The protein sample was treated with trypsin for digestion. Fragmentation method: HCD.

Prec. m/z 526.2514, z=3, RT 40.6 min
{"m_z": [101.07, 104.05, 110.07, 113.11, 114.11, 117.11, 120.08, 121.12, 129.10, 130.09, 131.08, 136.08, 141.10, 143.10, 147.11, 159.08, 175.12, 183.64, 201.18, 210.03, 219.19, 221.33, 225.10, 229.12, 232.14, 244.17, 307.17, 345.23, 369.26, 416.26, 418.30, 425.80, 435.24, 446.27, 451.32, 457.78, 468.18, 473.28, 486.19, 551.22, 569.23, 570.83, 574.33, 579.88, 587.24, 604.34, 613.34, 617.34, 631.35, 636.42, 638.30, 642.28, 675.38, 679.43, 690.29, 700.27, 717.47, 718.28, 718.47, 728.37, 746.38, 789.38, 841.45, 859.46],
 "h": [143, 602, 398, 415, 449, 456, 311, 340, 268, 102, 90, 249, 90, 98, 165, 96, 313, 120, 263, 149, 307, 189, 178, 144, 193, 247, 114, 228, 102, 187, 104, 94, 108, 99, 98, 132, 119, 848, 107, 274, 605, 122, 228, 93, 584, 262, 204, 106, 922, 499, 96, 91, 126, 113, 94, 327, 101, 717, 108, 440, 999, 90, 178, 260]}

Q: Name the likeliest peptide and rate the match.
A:
1. HSSSSTMLDGTGALGR 0.99

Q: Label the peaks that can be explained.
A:
746.38: y8
631.35: y7
473.28: y5
718.28: b7
569.23: b6-H2O
104.05: imm(M)
587.24: b6
728.37: y8-H2O
110.07: imm(H)
700.27: b7-H2O
175.12: y1
859.46: y9
574.33: y6
345.23: y3
613.34: y7-H2O
232.14: y2
416.26: y4
225.10: b2
841.45: y9-H2O
229.12: int. LD
468.18: b5-H2O
307.17: y7-H2O++
486.19: b5
159.08: int. GT
690.29: a7
131.08: int. GT-CO

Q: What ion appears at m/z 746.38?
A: What appears at m/z 746.38 is y8, namely the last 8 residues (DGTGALGR), charge 1+.